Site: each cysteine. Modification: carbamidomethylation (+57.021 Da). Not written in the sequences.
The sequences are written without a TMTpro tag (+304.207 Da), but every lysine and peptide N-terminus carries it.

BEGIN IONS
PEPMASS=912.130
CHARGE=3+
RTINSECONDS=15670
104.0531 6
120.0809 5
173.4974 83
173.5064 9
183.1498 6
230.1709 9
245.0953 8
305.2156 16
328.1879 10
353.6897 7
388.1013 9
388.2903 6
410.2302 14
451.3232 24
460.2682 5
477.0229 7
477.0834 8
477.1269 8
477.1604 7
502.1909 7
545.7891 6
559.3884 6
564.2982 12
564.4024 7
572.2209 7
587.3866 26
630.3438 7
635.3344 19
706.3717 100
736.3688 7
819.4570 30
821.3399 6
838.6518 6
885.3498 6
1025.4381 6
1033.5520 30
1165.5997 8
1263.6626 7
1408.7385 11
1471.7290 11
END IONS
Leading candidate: SGDAAIVDMVPGKPM(ox)CVESF
Probability: 75%
Runners-up: SGDAAIVDMVP(ox)GKPMCVESF [5%]; SGDAAIVDMVPGKP(ox)MCVESF [5%]
The site of the modification is ambiguous.
Precursor neutral mass: 2733.368 Da
Assignments, assuming the first: y7+ = 885.3498 | y10+ = 1471.7290 | y10++ = 736.3688 | b3+ = 564.2982 | b4+ = 635.3344 | b5+ = 706.3717 | b6+ = 819.4570 | b8+ = 1033.5520 | b10+ = 1263.6626 | int. PM(ox) = 245.0953 | int. IVD = 328.1879 | int. PGK = 587.3866 | imm. M = 104.0531 | imm. F = 120.0809 | whole tag = 305.2156

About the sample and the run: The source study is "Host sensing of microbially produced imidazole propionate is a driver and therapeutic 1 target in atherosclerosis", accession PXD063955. The sample comes from Mus musculus. The study tests whether the microbial metabolite imidazole propionate (ImP) drives atherosclerosis through the imidazoline-1 receptor in myeloid cells. Mouse bone marrow-derived macrophages and embryonic fibroblasts were treated in vitro with or without ImP (10 µM), with or without the receptor antagonist AGN192403, for 3 h, then analysed by proteomics and phosphoproteomics. Peptides were produced with trypsin as the protease. Mass spectrometer: Orbitrap Fusion. Fragmentation method: HCD.